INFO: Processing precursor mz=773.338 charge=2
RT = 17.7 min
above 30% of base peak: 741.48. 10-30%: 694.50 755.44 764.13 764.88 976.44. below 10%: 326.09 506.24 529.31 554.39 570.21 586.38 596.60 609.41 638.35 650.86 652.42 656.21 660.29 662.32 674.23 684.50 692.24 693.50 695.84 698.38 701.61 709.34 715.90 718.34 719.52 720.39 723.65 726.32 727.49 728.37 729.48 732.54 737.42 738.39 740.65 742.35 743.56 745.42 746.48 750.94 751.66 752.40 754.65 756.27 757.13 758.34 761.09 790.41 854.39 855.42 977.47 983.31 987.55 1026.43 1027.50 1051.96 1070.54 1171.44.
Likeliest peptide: SASETSEKRPFM(ox)C(cam) (high, 99%)
Modifications: oxidation on M12 and carbamidomethylation on C13
Peptide ends: one end was not made by the enzyme
Order not fixed by the main ion series: S1-A2, S3-E4, S6-E7, P10-F11, M12-C13
Fragment assignments: 764.13 p-H2O^2; 976.44 b(9); 694.50 y(11)^2; 726.32 y(5); 854.39 y(6); 570.21 y(4); 1070.54 y(8); 709.34 y(5)-NH3; 977.47 b(9)+i; 727.49 y(5)+i; 674.23 b(7)-H2O; 855.42 y(6)+i; 1171.44 y(9); 326.09 y(2); 692.24 b(7)

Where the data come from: Recorded for this sample: run type: standard; material: synthetic tryptic peptide pool. Fragmentation was carried out by CID, with Orbitrap Fusion ETD as the instrument. Fragments were measured at unit resolution, so match them within 0.5 m/z. Source: synthetic peptides.